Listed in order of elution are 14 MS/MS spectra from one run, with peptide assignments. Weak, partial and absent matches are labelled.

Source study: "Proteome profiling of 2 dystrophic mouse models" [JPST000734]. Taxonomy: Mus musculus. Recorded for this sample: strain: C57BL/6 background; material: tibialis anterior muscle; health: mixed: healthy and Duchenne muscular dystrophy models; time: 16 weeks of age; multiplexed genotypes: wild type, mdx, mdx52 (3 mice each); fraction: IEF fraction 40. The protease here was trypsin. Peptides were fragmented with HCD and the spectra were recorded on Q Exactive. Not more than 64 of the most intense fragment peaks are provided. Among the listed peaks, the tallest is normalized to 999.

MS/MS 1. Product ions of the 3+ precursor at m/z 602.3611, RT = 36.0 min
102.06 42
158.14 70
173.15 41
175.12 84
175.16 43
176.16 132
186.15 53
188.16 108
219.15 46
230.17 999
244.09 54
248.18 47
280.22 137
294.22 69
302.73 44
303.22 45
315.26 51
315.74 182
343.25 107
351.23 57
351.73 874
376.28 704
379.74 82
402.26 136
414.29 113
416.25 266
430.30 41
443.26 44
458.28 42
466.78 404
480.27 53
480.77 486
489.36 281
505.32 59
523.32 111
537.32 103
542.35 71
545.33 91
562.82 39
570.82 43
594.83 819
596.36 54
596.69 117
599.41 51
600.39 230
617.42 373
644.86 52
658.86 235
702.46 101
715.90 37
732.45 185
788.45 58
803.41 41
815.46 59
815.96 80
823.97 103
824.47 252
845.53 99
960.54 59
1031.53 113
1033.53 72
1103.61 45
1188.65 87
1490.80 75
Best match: [TMT6plex]-K[TMT6plex]DEEIDQLK[TMT6plex] [99%]
Monoisotopic mass: 1804.0551 Da
Error: +3.5 ppm
Cleavage: one end was not made by the enzyme
Assigned peaks: 102.06 = imm E, 230.17 = whole tag, 244.09 = internal-DQ, 294.22 = b1++, 351.73 = b2++, 376.28 = y1+, 416.25 = b3++, 480.77 = b4++, 489.36 = y2+, 537.32 = b5++, 594.83 = b6++, 596.36 = p-H2O+++, 596.69 = p-NH3+++, 599.41 = y3-H2O+, 600.39 = y3-NH3+, 617.42 = y3+, 658.86 = b7++, 702.46 = b2+, 732.45 = y4+, 845.53 = y5+, 960.54 = b4+, 1103.61 = y7+, 1188.65 = b6+

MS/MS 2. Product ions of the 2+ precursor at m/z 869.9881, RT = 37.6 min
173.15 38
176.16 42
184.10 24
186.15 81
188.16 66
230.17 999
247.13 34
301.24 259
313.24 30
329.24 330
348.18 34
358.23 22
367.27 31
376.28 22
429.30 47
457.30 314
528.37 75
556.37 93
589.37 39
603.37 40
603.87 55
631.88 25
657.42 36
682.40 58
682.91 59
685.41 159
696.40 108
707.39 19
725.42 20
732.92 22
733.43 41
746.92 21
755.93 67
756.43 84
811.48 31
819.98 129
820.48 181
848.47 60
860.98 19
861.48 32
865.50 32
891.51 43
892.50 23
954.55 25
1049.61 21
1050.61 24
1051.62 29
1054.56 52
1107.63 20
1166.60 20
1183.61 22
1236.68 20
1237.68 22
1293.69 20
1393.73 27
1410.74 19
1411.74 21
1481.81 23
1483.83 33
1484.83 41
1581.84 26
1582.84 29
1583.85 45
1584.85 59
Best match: [TMT6plex]-VQVEYK[Succinyl]GETK[TMT6plex] [85%]
Monoisotopic mass: 1737.9555 Da
Error: +3.6 ppm
Source protein: Heat shock cognate 71 kDa protein (Hspa8, P63017)
Protein's organism: Mus musculus
Assigned peaks: 230.17 = whole tag, 301.24 = a1+, 329.24 = b1+, 376.28 = y1+, 429.30 = a2+, 457.30 = b2+, 528.37 = a3+, 556.37 = b3+, 657.42 = a4+, 685.41 = b4+, 820.48 = a5+, 848.47 = b5+, 860.98 = p-H2O++, 861.48 = p-H2O++ isotope, 891.51 = y5+, 1054.56 = y6+, 1183.61 = y7+, 1410.74 = y9+, 1411.74 = y9+ isotope

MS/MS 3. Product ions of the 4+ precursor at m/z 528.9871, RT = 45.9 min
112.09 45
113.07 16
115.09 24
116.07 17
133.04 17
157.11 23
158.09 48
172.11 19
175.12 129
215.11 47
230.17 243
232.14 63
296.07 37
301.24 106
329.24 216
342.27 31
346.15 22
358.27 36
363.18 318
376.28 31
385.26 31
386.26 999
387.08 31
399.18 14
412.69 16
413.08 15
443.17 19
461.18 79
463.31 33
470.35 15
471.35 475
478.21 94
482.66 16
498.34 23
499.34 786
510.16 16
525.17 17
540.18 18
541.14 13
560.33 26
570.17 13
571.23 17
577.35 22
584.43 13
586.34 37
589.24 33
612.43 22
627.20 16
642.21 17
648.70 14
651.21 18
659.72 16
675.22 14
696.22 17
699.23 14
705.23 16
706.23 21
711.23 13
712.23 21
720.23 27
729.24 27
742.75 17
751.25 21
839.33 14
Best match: [TMT6plex]-VGLIGSC[Carbamidomethyl]TNSSYEDMGR plus a calcium ion in place of two protons (+37.947 Da), site not determined [90%]
Source protein: Aconitate hydratase, mitochondrial (Aco2, Q99KI0)
Protein's organism: Mus musculus
Assigned peaks: 112.09 = imm R-NH3, 133.04 = imm C(cam), 157.11 = y1-H2O+, 158.09 = y1-NH3+, 175.12 = y1+, 215.11 = y2-NH3+, 230.17 = whole tag, 232.14 = y2+, 301.24 = a1+, 329.24 = b1+, 346.15 = y3-NH3+, 358.27 = a2+, 363.18 = y3+, 386.26 = b2+, 461.18 = y4-NH3+, 471.35 = a3+, 478.21 = y4+, 482.66 = y8-H2O++, 499.34 = b3+, 540.18 = y9-NH3++, 584.43 = a4+, 612.43 = b4+, 751.25 = y13++

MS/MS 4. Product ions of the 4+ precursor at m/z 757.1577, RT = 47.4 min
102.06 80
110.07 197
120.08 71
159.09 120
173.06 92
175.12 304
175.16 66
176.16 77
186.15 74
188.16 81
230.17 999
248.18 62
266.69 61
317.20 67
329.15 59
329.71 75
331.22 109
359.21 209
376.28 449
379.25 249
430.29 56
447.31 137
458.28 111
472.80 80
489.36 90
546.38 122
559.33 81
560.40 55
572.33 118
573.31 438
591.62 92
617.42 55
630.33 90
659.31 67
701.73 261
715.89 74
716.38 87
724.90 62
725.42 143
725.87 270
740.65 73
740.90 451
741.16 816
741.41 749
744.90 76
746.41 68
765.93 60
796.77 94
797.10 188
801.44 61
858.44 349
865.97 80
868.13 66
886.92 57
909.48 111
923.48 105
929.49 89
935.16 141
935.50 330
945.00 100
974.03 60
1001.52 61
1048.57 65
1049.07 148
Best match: [TMT6plex]-EVDGLDVSK[TMT6plex]EGTEAWEAAM[Oxidation]K[TMT6plex]R isolated at M+1 [75%]; or [TMT6plex]-EVDGLDVSK[TMT6plex]EGTEAW[Oxidation]EAAMK[TMT6plex]R isolated at M+1 [25%]
Same sequence; the site is what is uncertain.
Source protein: Cytoplasmic dynein 1 heavy chain 1 (Dync1h1, Q9JHU4)
Protein's organism: Mus musculus
Assigned peaks, assuming the first: 102.06 = imm E, 159.09 = imm W, 175.12 = y1+, 230.17 = whole tag, 266.69 = y2++, 331.22 = a1+, 359.21 = b1+, 430.29 = a2+, 458.28 = b2+, 573.31 = b3+, 630.33 = b4+, 740.90 = p-CH4SO++++, 741.16 = p-CH4SO++++ isotope, 741.41 = p-CH4SO++++ 2nd isotope, 765.93 = b10++, 858.44 = b6+, 909.48 = b13++, 945.00 = b14++

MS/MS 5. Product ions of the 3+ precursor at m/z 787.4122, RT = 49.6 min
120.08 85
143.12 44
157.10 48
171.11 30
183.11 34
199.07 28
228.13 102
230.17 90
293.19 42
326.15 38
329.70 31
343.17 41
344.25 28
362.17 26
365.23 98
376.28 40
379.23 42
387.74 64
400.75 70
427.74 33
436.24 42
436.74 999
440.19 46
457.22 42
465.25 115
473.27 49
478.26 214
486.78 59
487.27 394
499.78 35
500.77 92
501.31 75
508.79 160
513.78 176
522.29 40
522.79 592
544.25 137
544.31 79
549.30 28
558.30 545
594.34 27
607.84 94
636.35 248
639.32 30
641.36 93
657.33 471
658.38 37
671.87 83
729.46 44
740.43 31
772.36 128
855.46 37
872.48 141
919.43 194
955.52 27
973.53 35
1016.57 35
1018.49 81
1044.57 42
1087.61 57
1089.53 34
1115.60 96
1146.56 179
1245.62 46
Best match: [TMT6plex]-RGTGGVDTAAVGAVFDISNAD[Dehydrated]R [80%]
Assigned peaks: 120.08 = imm F, 143.12 = internal-AV-CO, 157.10 = internal-GV, 171.11 = internal-AV, 228.13 = internal-AVG, 230.17 = whole tag, 326.15 = y3-NH3+, 329.70 = b5++, 343.17 = y3+, 362.17 = internal-VFD, 379.23 = b6++, 427.74 = b7-H2O++, 436.74 = b7++, 440.19 = y4-NH3+, 457.22 = y4+, 478.26 = b8-H2O++, 487.27 = b8++, 513.78 = b9-H2O++, 522.79 = b9++, 544.25 = y5+, 549.30 = b10-H2O++, 558.30 = b10++, 607.84 = b11++, 636.35 = b12++, 639.32 = y6-H2O+, 641.36 = b5-NH3+, 657.33 = y6+, 658.38 = b5+, 671.87 = b13++, 740.43 = b6-NH3+, 772.36 = y7+, 855.46 = b7-NH3+, 872.48 = b7+, 919.43 = y8+, 955.52 = b8-H2O+, 973.53 = b8+, 1016.57 = a9+, 1018.49 = y9+, 1044.57 = b9+, 1087.61 = a10+, 1089.53 = y10+, 1115.60 = b10+, 1146.56 = y11+, 1245.62 = y12+

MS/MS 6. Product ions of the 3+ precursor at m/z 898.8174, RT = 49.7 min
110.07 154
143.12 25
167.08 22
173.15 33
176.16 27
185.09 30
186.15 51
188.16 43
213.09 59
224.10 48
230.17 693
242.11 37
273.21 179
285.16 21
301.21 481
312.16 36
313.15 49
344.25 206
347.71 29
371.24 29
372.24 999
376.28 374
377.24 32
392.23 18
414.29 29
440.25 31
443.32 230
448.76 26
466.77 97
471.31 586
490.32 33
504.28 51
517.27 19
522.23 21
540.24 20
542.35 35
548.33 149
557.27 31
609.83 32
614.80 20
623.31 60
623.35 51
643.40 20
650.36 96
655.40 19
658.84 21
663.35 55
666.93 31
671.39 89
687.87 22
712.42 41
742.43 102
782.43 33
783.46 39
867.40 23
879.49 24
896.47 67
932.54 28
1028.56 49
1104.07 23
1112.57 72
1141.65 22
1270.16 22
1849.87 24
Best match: unidentified

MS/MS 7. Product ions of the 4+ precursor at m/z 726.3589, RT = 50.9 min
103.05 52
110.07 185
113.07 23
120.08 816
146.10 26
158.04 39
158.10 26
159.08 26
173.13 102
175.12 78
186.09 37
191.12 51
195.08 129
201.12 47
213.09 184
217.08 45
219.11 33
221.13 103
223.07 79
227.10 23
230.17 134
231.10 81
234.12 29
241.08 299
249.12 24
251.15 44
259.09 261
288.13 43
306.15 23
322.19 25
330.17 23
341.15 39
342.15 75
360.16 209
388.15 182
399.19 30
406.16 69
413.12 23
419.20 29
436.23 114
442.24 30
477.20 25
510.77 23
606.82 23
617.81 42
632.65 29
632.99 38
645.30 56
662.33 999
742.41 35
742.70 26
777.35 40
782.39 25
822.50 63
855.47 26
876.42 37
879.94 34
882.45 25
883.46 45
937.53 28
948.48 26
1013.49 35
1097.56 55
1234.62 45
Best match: [TMT6plex]-GTFASLSELHC[Carbamidomethyl]DK[Succinyl]LHVDPENFR isolated at M+1 [40%]
Assigned peaks: 110.07 = imm H, 120.08 = imm F, 159.08 = internal-AS, 173.13 = internal-SL-CO, 175.12 = y1+, 191.12 = internal-FA-CO, 201.12 = internal-SL, 213.09 = internal-DP, 217.08 = internal-SE, 219.11 = internal-FA, 221.13 = internal-TF-CO, 227.10 = internal-PE, 230.17 = whole tag, 249.12 = internal-TF, 251.15 = internal-LH, 288.13 = internal-FAS-H2O, 306.15 = internal-FAS, 322.19 = y2+, 330.17 = internal-LSE, 341.15 = internal-PEN, 413.12 = internal-HC[Carbamidomethyl]D, 419.20 = y3-NH3+, 436.23 = y3+, 645.30 = y5-NH3+, 662.33 = y5+, 777.35 = y6+, 876.42 = y7+, 1013.49 = y8+

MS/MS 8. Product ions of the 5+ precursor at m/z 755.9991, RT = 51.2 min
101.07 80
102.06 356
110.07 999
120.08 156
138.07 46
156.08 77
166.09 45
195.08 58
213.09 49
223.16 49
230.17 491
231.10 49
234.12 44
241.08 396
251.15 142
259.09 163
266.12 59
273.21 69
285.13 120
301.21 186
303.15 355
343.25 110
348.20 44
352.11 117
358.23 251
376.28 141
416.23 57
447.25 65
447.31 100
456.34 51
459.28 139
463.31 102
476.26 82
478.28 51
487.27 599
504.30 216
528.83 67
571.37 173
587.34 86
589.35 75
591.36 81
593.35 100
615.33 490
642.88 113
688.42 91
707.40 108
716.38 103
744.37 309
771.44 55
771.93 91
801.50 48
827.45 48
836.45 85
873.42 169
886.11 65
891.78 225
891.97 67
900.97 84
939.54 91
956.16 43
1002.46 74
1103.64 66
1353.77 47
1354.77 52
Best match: [TMT6plex]-AGEQEEEEEEVEEK[TMT6plex]K[TMT6plex]PDPLHQLVLHF [90%]
Monoisotopic mass: 3774.9561 Da
Error: +0.8 ppm
Source protein: Ryanodine receptor 1 (Ryr1, E9PZQ0)
Protein's organism: Mus musculus
Cleavage: one end was not made by the enzyme
Assigned peaks: 101.07 = imm Q, 102.06 = imm E, 110.07 = imm H, 120.08 = imm F, 166.09 = y1+, 213.09 = internal-PD, 223.16 = internal-LH-CO, 230.17 = whole tag, 231.10 = internal-EE-CO, 241.08 = internal-EE-H2O, 251.15 = internal-LH, 259.09 = internal-EE, 266.12 = internal-HQ, 273.21 = a1+, 285.13 = y2-H2O+, 301.21 = b1+, 303.15 = y2+, 348.20 = internal-PLH, 358.23 = b2+, 416.23 = y3+, 447.25 = y7++, 459.28 = a3+, 476.26 = internal-PLHQ, 478.28 = internal-HQLV, 487.27 = b3+, 587.34 = a4+, 589.35 = internal-PLHQL, 615.33 = b4+, 688.42 = internal-PLHQLV, 716.38 = a5+, 744.37 = b5+, 873.42 = b6+, 891.78 = b17+++, 1002.46 = b7+, 1103.64 = y9+

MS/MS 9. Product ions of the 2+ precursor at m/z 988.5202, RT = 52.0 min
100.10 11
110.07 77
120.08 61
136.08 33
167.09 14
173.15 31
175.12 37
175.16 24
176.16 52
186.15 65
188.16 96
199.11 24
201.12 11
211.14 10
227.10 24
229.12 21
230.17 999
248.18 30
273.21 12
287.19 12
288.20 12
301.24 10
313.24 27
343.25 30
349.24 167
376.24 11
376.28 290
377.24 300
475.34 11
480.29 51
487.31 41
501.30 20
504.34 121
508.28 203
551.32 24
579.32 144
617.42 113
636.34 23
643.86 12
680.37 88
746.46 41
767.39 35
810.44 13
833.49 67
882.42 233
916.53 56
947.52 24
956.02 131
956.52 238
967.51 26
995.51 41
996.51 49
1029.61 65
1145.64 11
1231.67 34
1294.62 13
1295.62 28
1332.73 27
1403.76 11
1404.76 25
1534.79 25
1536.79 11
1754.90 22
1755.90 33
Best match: [TMT6plex]-FMATSDLM[Oxidation]SELQK[TMT6plex] isolated at M+1 [99%]
Monoisotopic mass: 1974.0208 Da
Source protein: Cullin-associated NEDD8-dissociated protein 2 (Cand2, Q6ZQ73)
Protein's organism: Mus musculus
Assigned peaks: 120.08 = imm F, 201.12 = internal-DL-CO, 229.12 = internal-DL, 230.17 = whole tag, 349.24 = a1+, 376.28 = y1+, 377.24 = b1+, 480.29 = a2+, 487.31 = y2-NH3+, 504.34 = y2+, 508.28 = b2+, 551.32 = a3+, 579.32 = b3+, 617.42 = y3+, 680.37 = b4+, 746.46 = y4+, 767.39 = b5+, 833.49 = y5+, 882.42 = b6+, 916.53 = y6-CH4SO+, 956.02 = p-CH4SO++, 956.52 = p-CH4SO++ isotope, 967.51 = a7+, 995.51 = b7+, 996.51 = b7+ isotope, 1029.61 = y7-CH4SO+, 1231.67 = y9-CH4SO+, 1294.62 = b10-CH4SO+, 1295.62 = b10-CH4SO+ isotope, 1332.73 = y10-CH4SO+, 1403.76 = y11-CH4SO+, 1404.76 = y11-CH4SO+ isotope, 1534.79 = y12-CH4SO+

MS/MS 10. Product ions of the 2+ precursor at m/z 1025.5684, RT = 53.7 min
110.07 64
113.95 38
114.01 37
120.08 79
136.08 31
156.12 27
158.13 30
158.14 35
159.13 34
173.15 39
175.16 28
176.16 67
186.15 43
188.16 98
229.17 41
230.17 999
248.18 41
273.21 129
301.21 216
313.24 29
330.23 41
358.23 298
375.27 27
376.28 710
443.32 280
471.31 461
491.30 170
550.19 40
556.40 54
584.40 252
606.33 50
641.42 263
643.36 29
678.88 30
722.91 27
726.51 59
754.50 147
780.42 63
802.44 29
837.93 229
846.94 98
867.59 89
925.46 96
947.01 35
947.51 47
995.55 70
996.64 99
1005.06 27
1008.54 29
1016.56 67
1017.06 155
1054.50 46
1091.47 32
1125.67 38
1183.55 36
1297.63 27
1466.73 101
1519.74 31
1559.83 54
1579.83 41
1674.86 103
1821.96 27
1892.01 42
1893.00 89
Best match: [TMT6plex]-AGLLGLLEEM[Dioxidation]RDDK[TMT6plex] [90%]
Monoisotopic mass: 2049.1182 Da
Error: +2.0 ppm
Assigned peaks: 230.17 = whole tag, 273.21 = a1+, 301.21 = b1+, 330.23 = a2+, 358.23 = b2+, 376.28 = y1+, 443.32 = a3+, 471.31 = b3+, 491.30 = y2+, 550.19 = internal-M[Dioxidation]RDD, 556.40 = a4+, 584.40 = b4+, 606.33 = y3+, 641.42 = b5+, 722.91 = b11++, 726.51 = a6+, 754.50 = b6+, 780.42 = b12++, 837.93 = b13++, 867.59 = b7+, 925.46 = y5+, 996.64 = b8+, 1016.56 = p-H2O++, 1017.06 = p-NH3++, 1054.50 = y6+, 1125.67 = b9+, 1183.55 = y7+, 1466.73 = y10+, 1559.83 = b12+, 1579.83 = y11+, 1674.86 = b13+

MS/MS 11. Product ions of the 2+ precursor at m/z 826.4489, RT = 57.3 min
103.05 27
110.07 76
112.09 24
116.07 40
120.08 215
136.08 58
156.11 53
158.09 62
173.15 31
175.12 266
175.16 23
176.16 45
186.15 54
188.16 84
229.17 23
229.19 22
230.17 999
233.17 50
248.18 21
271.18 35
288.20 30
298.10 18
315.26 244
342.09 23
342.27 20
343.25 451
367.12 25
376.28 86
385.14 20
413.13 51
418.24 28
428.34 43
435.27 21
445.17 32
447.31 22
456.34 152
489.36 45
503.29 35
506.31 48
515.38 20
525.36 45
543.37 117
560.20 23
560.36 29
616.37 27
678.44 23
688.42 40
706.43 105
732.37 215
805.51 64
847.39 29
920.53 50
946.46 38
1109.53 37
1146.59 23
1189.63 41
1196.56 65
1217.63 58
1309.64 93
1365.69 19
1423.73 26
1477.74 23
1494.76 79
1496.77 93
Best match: [TMT6plex]-LLSYVDD[Dehydrated]EAFIR [80%]; or [TMT6plex]-LLSYVDDE[Dehydrated]AFIR [10%]
Same sequence; the site is what is uncertain.
Assigned peaks, assuming the first: 112.09 = imm R-NH3, 120.08 = imm F, 136.08 = imm Y, 158.09 = y1-NH3+, 175.12 = y1+, 230.17 = whole tag, 271.18 = y2-NH3+, 288.20 = y2+, 298.10 = internal-D[Dehydrated]EA, 315.26 = a1+, 342.09 = internal-DD[Dehydrated]E, 343.25 = b1+, 413.13 = internal-DD[Dehydrated]EA, 418.24 = y3-NH3+, 428.34 = a2+, 435.27 = y3+, 445.17 = internal-D[Dehydrated]EAF, 456.34 = b2+, 506.31 = y4+, 515.38 = a3+, 525.36 = b3-H2O+, 543.37 = b3+, 678.44 = a4+, 688.42 = b4-H2O+, 706.43 = b4+, 732.37 = y6+, 805.51 = b5+, 847.39 = y7+, 920.53 = b6+, 946.46 = y8+, 1109.53 = y9+, 1146.59 = b8+, 1189.63 = a9+, 1196.56 = y10+, 1217.63 = b9+, 1309.64 = y11+

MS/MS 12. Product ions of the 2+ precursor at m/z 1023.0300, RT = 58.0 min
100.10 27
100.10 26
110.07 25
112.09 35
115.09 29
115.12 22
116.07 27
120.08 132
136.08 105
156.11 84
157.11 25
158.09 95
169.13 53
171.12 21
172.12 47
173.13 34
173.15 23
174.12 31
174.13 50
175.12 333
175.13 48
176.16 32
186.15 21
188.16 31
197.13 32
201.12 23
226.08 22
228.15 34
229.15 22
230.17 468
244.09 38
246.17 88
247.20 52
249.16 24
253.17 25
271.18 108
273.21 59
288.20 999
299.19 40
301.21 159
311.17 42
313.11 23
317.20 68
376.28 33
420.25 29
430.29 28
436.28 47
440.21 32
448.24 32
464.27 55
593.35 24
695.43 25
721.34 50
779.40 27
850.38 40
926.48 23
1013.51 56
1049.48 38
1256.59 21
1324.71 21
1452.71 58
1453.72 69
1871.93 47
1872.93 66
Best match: no reliable match

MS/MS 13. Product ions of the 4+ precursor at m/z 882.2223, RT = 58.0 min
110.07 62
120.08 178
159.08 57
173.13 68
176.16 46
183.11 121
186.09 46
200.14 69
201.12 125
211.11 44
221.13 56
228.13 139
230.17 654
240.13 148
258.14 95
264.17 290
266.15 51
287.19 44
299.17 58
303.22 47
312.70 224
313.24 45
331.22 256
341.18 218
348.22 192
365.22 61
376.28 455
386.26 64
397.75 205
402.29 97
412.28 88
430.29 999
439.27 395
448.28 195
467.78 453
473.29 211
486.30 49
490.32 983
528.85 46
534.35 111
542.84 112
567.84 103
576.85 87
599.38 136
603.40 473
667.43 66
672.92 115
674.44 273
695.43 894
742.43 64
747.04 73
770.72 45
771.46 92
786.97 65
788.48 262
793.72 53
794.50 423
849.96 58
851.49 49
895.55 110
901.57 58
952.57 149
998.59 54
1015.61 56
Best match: [TMT6plex]-GTPLPVTPEMERVK[Succinyl]HN[Deamidated]QENISSVLYK[TMT6plex] [15%]; or [TMT6plex]-GTPLPVTPEMERVK[Succinyl]HNQEN[Deamidated]ISSVLYK[TMT6plex] [15%]
Assigned peaks, assuming the first: 110.07 = imm H, 230.17 = whole tag, 287.19 = b1+, 376.28 = y1+, 567.84 = y8-H2O++, 576.85 = y8++, 667.43 = a5+, 695.43 = b5+, 794.50 = b6+, 895.55 = b7+

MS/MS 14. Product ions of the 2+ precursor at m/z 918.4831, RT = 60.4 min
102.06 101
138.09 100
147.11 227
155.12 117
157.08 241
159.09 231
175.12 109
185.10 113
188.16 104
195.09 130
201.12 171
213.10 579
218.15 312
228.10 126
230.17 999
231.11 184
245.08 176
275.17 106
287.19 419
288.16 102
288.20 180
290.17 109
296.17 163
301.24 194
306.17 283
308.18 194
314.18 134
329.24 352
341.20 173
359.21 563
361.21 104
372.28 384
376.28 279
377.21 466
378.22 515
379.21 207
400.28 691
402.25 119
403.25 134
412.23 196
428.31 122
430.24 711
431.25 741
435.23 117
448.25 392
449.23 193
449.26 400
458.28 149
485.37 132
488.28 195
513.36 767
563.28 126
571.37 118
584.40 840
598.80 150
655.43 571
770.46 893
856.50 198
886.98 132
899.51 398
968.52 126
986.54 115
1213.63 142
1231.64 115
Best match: [TMT6plex]-GILAADESVGSMAK[Succinyl]R isolated at M+2 [90%]
Monoisotopic mass: 1832.9505 Da
Source protein: Fructose-bisphosphate aldolase C (Aldoc, P05063)
Protein's organism: Mus musculus
Assigned peaks: 102.06 = imm E, 175.12 = y1+, 230.17 = whole tag, 287.19 = b1+, 372.28 = a2+, 400.28 = b2+, 485.37 = a3+, 513.36 = b3+, 584.40 = b4+, 655.43 = b5+, 770.46 = b6+, 899.51 = b7+, 968.52 = b8-H2O+, 986.54 = b8+